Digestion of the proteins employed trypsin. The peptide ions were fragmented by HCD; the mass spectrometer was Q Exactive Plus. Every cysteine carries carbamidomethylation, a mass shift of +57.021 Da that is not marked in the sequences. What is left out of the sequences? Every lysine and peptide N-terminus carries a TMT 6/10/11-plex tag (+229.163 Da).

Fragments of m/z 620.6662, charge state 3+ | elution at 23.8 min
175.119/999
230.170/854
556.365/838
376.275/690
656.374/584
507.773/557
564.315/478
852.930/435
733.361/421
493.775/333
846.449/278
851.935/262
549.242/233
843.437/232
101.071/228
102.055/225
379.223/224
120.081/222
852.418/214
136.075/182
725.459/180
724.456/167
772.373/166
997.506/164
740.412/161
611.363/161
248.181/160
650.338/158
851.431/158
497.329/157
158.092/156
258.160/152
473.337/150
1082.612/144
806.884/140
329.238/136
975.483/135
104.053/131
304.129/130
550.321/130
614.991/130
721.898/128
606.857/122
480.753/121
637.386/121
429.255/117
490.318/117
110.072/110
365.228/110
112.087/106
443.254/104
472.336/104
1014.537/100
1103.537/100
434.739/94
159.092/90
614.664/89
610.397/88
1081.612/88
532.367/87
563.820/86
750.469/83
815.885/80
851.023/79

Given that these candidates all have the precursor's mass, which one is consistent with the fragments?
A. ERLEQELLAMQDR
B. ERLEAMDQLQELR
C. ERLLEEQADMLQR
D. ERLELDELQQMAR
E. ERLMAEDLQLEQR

Candidate A. b and y ion matches: 15 for A, 5 for B, 5 for C, 5 for D and 3 for E.

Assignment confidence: very strong
Peak labels:
y1	175.119
y4	549.242
y6	733.361
y7	846.449
y8	975.483
y9	1103.537
b2++	258.160
b4++	379.223
b5++	443.254
b6	1014.537
b6++	507.773
b7++	564.315
b9++	656.374
b10++	721.898
b12++	843.437
y1-NH3	158.092
b3-NH3	611.363
b4-NH3	740.412
b5-NH3++	434.739
b6-NH3	997.506
precursor-H2O+++	614.664
precursor-NH3+++	614.991
immonium Q	101.071
immonium E	102.055
immonium M	104.053
immonium R-NH3	112.087
intact tag	230.170